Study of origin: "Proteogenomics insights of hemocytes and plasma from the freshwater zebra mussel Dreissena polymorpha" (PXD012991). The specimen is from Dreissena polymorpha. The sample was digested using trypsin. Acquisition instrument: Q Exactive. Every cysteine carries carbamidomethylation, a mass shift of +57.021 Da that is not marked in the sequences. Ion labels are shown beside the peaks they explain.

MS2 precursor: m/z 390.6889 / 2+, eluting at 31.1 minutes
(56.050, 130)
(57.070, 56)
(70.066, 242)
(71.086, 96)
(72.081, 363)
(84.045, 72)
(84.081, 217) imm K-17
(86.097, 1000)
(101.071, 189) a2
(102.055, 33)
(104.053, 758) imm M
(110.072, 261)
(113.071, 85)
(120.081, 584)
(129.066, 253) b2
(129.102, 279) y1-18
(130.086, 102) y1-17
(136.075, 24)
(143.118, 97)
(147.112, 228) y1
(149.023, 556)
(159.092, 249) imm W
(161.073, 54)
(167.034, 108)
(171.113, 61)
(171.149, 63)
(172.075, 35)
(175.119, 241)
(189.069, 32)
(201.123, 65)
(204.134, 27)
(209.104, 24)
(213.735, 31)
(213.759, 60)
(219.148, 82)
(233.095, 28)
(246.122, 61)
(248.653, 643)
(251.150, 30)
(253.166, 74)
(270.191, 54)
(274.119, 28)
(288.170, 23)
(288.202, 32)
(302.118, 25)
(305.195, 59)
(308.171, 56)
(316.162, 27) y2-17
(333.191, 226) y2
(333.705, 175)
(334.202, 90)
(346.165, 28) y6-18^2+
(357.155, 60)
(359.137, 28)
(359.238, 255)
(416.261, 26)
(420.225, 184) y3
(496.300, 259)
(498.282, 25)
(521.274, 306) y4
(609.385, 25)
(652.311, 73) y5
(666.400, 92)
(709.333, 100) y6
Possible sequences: {"AGMTSWK": 0.99}
PTMs: none
Molecular formula: C34H53N9O10S
Monoisotopic mass: 779.3636 Da
Precursor mass error: -0.5 ppm
Matched intensity: 33%
Bond coverage: 6 of 6
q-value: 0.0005
Neutral mass: 779.363 Da
Order not shown by the fragments: none